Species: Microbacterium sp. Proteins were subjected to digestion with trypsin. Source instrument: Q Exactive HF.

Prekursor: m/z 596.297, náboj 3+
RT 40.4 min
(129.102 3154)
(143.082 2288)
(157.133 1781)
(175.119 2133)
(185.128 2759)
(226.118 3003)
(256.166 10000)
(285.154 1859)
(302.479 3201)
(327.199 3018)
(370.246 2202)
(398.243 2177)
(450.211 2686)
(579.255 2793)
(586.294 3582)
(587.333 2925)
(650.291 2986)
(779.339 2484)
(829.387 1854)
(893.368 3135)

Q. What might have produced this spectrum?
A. AAIAALTGPQNEAEQM[+15.9949]R
ID confidence: 0.99

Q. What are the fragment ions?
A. 256.166: b3, 586.294: y5-CH4SO, 893.368: y7, 327.199: b4, 226.118: internal-PQ, 650.291: y5, 579.255: y4, 185.128: internal-AI, 450.211: y3, 779.339: y6, 143.082: b2, 370.246: a5, 398.243: b5, 175.119: y1, 157.133: internal-AI-CO

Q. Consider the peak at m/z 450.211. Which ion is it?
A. The peak at m/z 450.211 is assigned to y3, which represents the last 3 residues (QMR), charge 1+.

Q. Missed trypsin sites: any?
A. Count: 0.

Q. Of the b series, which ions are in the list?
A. b2, b3, b4 and b5.

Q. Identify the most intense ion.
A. The peak at m/z 256.166 is assigned to b3, which represents the first 3 residues (AAI), charge 1+.